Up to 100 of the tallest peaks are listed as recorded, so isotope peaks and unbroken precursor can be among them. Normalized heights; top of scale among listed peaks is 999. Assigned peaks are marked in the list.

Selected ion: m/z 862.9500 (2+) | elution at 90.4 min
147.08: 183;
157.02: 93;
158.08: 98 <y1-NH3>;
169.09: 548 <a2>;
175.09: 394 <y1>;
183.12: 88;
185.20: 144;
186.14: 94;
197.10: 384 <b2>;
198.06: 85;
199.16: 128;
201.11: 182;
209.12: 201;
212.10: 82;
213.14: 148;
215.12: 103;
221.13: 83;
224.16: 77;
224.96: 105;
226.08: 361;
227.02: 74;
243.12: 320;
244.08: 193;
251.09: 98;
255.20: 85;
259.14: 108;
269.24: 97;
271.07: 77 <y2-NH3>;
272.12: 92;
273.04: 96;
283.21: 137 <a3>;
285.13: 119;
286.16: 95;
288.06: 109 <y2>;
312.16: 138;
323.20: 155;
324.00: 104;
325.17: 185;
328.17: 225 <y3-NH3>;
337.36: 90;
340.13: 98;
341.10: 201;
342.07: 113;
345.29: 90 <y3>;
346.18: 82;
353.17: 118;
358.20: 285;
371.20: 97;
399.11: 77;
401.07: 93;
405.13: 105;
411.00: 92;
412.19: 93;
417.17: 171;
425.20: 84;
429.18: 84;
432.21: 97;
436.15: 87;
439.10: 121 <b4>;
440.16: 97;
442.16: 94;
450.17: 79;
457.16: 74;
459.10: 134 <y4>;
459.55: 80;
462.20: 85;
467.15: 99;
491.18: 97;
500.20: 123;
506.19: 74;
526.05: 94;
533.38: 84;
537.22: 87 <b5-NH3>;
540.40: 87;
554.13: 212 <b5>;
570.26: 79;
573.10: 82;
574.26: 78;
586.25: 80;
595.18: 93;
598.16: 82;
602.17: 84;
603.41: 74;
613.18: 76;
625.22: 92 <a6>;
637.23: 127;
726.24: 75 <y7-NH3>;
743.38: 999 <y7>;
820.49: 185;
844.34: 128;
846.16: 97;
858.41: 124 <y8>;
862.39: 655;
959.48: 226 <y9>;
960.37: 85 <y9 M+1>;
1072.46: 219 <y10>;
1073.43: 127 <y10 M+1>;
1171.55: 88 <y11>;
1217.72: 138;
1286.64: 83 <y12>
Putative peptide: PVNQDVITDGLNNGIR
Assignment confidence: 0.99
Close rivals: -
Modified residues: none
Molecular formula: C72H121N23O26
Calculated monoisotopic mass: 1723.8853 Da
Precursor mass error: +0.1 ppm
Intensity explained: 33%
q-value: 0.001
Source protein: Aspartate-semialdehyde dehydrogenase (asd, P0A9R0)
Precursor neutral mass: 1723.885 Da
Stretches of unproven order: P1-V2, N3-Q4, G10-N12

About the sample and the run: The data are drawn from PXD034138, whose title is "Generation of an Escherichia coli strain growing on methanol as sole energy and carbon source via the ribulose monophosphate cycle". The sample analysed here came from Escherichia coli. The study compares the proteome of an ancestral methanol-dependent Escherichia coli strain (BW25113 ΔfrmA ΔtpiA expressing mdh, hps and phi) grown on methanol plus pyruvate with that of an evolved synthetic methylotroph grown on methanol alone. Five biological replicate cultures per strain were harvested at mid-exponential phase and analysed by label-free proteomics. Sample conditions: material: cells. The proteins underwent trypsin digestion. Data were collected on Orbitrap Fusion Lumos. Expect fragment mass errors of up to 0.5 m/z.